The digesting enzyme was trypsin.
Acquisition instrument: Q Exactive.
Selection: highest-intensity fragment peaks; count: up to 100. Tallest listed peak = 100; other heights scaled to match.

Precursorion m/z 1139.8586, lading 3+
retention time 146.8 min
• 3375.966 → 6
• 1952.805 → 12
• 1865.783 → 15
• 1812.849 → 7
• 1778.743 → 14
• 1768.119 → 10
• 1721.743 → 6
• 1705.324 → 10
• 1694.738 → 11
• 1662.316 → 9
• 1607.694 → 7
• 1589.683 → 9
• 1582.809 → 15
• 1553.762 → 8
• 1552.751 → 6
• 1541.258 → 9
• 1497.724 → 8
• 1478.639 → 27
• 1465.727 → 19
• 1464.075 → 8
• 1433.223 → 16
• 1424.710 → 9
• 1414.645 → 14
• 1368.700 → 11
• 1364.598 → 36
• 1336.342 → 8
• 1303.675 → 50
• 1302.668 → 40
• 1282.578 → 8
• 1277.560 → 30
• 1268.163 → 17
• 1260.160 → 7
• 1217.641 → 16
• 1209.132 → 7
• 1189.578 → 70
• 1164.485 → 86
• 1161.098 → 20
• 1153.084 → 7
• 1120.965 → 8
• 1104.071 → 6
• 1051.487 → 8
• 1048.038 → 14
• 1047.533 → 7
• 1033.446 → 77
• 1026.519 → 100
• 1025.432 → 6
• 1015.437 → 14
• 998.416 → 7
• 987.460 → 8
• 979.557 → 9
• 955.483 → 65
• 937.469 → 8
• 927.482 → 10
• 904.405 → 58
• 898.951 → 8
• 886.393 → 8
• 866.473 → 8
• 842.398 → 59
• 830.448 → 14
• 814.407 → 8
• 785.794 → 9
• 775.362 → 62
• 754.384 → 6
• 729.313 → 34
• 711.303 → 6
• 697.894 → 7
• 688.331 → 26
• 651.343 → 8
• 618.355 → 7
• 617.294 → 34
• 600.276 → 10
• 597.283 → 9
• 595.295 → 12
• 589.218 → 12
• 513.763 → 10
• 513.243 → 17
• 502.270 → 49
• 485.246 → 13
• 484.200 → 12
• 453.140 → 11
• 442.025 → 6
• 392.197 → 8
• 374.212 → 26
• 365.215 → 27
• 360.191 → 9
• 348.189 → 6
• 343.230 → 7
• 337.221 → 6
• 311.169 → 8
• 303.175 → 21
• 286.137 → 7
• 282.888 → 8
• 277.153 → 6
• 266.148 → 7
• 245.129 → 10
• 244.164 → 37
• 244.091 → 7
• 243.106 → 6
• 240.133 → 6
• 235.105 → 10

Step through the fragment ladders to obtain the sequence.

With a charge of 3+, the precursor at m/z 1139.8586 amounts to 3416.554 Da as a neutral molecule.

y ladder, starting at 19.018 for water plus a proton, read from the C-terminus:
y2 303.175: +284.157 = a gap, perhaps Q + R
y3 374.212: +71.037 = A
y4 502.270: +128.058 = Q
y5 617.294: +115.024 = D
y6 688.331: +71.037 = A
y7 775.362: +87.031 = S
y8 904.405: +129.043 = E
y9 1033.446: +129.041 = E
y10 1164.485: +131.039 = M
y11 1277.560: +113.075 = L/I
y12 1364.598: +87.038 = S
y13 1478.639: +114.041 = N
y15 1721.743: +243.104 = a gap, perhaps D + K, or D + Q, or E + N, or G + W
y17 1865.783: +144.040 = a gap, perhaps G + S
y18 1952.805: +87.022 = S
MH+ minus the last y ion: 1464.76 = a gap of unknown composition

For the b series, read from the N-terminus and start from a proton (1.007):
b ion 513.243: +512.236 = a gap of unknown composition
b ion 600.276: +87.033 = S
b ion 729.313: +129.037 = E
b ion 842.398: +113.085 = L/I
b ion 955.483: +113.085 = L/I
b ion 1026.519: +71.036 = A
b ion 1189.578: +163.059 = Y
b ion 1302.668: +113.090 = L/I
b ion 1465.727: +163.059 = Y
b ion 1552.751: +87.024 = S

That gives {512.236}SELLAYLYS{144.040}{243.104}NSLMEESADQA{284.157}; these steps do not settle the rest. Any L could be I.

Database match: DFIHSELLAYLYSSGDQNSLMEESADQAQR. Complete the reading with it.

Gap 512.236 -> DFIH (512.238)
Gap 144.040 -> SG (144.053)
Gap 243.104 -> DQ (243.086)
Gap 284.157 -> QR (284.160)
Whole peptide: calculated 3416.547 Da, measured 3416.554.

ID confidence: confident, 99%
Peak labels: y2 = 303.175 | y3 = 374.212 | y4 = 502.270 | y5 = 617.294 | y6 = 688.331 | y7 = 775.362 | y8 = 904.405 | y9 = 1033.446 | y10 = 1164.485 | y11 = 1277.560 | y12 = 1364.598 | y13 = 1478.639 | y15 = 1721.743 | y16 = 1778.743 | y17 = 1865.783 | y18 = 1952.805 | b4 = 513.243 | b5 = 600.276 | b6 = 729.313 | b7 = 842.398 | b8 = 955.483 | b9 = 1026.519 | b9 2+ = 513.763 | b10 = 1189.578 | b10 2+ = 595.295 | b11 = 1302.668 | b12 = 1465.727 | b13 = 1552.751 | y4-NH3 = 485.246 | y8-H2O = 886.393 | y9-H2O = 1015.437 | y14-NH3 = 1589.683 | b6-H2O = 711.303 | b8-H2O = 937.469 | a2 = 235.105 | a3 = 348.189 | a7 = 814.407 | a8 = 927.482 | internal QN = 243.106 | internal DQ = 244.091 | internal LM = 245.129 | internal YL = 277.153 | b11 M+1 = 1303.675 | b13 M+1 = 1553.762